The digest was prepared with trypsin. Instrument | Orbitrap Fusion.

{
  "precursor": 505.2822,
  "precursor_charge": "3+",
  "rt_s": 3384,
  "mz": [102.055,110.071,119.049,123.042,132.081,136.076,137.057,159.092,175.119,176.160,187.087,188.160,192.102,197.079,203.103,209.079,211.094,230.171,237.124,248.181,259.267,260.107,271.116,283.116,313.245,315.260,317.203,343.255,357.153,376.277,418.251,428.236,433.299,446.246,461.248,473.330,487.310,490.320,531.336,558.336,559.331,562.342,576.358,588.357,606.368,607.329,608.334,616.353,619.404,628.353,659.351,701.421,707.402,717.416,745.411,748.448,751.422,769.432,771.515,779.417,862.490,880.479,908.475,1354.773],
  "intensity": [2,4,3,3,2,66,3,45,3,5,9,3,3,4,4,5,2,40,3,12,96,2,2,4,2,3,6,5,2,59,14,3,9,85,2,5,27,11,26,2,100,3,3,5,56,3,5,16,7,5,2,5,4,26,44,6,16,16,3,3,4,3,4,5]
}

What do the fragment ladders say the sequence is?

The precursor at m/z 505.2822 with charge 3+ has a neutral mass of 1512.825 Da.

Start at 19.018 (water plus a proton) and follow the y series from the C-terminus:
y1 376.277: +357.259 = K(+229.16)
y3 606.368: +230.091 = a mass that would fit E + T, or M + V
y4 769.432: +163.064 = Y
From the final y ion to the whole peptide (MH+): 744.40 = residues left unassigned

b ions: N-terminus first, starting mass one proton (1.007):
b1 317.203: +316.196 = S with the terminal +229.16
b2 446.246: +129.043 = E
b3 559.331: +113.085 = L/I
b4 745.411: +186.080 = W
b5 908.475: +163.064 = Y
From the last b ion up to MH+ less water: 587.35 = residues left unassigned

Combined: [+229.1629]-SELWY[gap 230.091]K[+229.1629]. These steps give only the mass of each gap. Any L could be I.

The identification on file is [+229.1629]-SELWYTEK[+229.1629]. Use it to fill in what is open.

TE accounts for the 230.091 gap (calc. 230.090).
Peptide mass: 1512.823 Da (calculated).

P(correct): 0.99
Peak labels: b3 559.331, b2 446.246, imm. Y 136.076, y1 376.277, y3 606.368, imm. W 159.092, b4 745.411, intact tag 230.171, y2-H2O 487.310, a3 531.336, a4 717.416, y4-H2O 751.422, y4 769.432, a2 418.251, b1 317.203, y3-H2O 588.357, b5 908.475, a5 880.479, b2-H2O 428.236, imm. E 102.055